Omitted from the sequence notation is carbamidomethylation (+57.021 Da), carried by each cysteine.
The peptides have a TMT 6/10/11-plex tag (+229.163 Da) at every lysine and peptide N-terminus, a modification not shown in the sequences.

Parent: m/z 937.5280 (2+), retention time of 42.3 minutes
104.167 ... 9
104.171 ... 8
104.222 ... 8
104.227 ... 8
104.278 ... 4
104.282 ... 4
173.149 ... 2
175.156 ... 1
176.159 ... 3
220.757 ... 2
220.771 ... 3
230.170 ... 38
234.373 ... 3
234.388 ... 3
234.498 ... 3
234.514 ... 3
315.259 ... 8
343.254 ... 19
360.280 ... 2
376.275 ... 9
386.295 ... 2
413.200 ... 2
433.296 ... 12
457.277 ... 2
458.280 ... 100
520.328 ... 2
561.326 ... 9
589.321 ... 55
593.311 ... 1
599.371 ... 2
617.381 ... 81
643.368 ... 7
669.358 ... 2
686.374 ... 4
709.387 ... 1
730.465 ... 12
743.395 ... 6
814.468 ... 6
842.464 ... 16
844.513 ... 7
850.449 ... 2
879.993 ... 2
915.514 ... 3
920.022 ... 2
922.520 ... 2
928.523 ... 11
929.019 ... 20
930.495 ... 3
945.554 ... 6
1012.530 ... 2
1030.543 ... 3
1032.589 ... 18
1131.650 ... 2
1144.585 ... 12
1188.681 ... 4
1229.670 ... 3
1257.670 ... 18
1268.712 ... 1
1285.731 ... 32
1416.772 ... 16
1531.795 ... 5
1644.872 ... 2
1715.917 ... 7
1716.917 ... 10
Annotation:
  230.170 intact tag
  315.259 a1
  343.254 b1
  376.275 y1
  433.296 y2
  458.280 b2
  520.328 y3
  561.326 a3
  589.321 b3
  599.371 y4-H2O
  617.381 y4
  643.368 y11²⁺
  686.374 b4
  730.465 y5
  743.395 b5
  814.468 a6
  842.464 b6
  844.513 y6
  928.523 p-H2O²⁺
  929.019 p-NH3²⁺
  945.554 y7
  1012.530 b8-H2O
  1030.543 b8
  1032.589 y8
  1131.650 y9
  1144.585 b9
  1188.681 y10
  1229.670 a10
  1257.670 b10
  1268.712 y11-NH3
  1285.731 y11
  1416.772 y12
  1531.795 y13
Plausible peptides:
#1 LDMPGVSTNLPSGK 99%
PTMs: only the fixed ones
Molecular formula: C76[13C]8H142N18[15N]2O25S
Theoretical neutral mass: 1873.0385 Da
Error: +1.6 ppm
Cleavages seen: 13 of 13
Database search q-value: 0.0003
From protein: ATP-dependent helicase (DQK91_13335, A0A6P1ZEV6)
Protein positions: 891-904
Neutral mass: 1873.041 Da
Stretches of unproven order: none

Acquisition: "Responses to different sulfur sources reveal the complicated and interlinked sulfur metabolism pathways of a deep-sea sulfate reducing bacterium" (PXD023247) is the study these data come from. Sample: Oceanidesulfovibrio marinus. Sample details: run type: fraction series; strain: CS1; material: cells. The proteins were cleaved with trypsin. The measurements used Q Exactive Plus as the mass spectrometer and HCD for fragmentation.